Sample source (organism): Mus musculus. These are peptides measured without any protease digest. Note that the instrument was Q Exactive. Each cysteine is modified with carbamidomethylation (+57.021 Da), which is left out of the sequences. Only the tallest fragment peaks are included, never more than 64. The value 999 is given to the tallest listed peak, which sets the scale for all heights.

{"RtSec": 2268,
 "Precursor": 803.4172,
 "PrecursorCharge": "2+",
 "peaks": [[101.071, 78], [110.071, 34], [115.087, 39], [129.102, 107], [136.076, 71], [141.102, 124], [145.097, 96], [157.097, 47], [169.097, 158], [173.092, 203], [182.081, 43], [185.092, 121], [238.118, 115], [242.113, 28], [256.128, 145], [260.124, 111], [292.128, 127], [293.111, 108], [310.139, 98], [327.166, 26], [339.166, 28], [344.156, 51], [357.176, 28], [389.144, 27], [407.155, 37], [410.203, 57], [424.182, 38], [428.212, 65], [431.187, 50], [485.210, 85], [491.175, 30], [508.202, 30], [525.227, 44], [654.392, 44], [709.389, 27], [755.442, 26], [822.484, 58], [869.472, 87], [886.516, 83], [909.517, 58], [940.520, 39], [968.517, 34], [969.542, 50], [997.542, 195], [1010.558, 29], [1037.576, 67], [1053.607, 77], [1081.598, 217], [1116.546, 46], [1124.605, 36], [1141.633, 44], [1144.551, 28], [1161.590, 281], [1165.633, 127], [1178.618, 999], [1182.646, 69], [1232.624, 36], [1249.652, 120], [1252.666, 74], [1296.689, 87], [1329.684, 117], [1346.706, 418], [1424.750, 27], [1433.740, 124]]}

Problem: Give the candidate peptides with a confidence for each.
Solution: TASPAPSTRVITNQY (99%)

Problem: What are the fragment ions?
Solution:
ion	m/z
y1	182.081
y2	310.139
y3	424.182
y4	525.227
y10	1178.618
y11	1249.652
y12	1346.706
y13	1433.740
b2	173.092
b3	260.124
b4	357.176
b5	428.212
b10	968.517
b11	1081.598
b12	1182.646
b13	1296.689
b14	1424.750
y2-H2O	292.128
y2-NH3	293.111
y3-NH3	407.155
y4-NH3	508.202
y10-NH3	1161.590
y11-NH3	1232.624
y12-NH3	1329.684
b3-H2O	242.113
b4-H2O	339.166
b5-H2O	410.203
a2	145.097
a10	940.520
a11	1053.607
int(PA-CO)	141.102
int(SP-CO)	157.097
int(PA)	169.097
int(SP)	185.092
int(ASP-H2O)	238.118
int(ASP)	256.128
int(ASPA)	327.166
int(TNQ)	344.156
int(PSTRVI)	654.392
Q immonium	101.071
Y immonium	136.076

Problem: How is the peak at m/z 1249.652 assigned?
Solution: At m/z 1249.652: y11, corresponding to the last 11 residues (APSTRVITNQY), charge 1+.

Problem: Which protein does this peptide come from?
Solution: PDZ and LIM domain protein 1 (Pdlim1, O70400), residues 128 to 142.

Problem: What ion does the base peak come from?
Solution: Ion y10 is the peak at m/z 1178.618: the last 10 residues (PSTRVITNQY), charge 1+.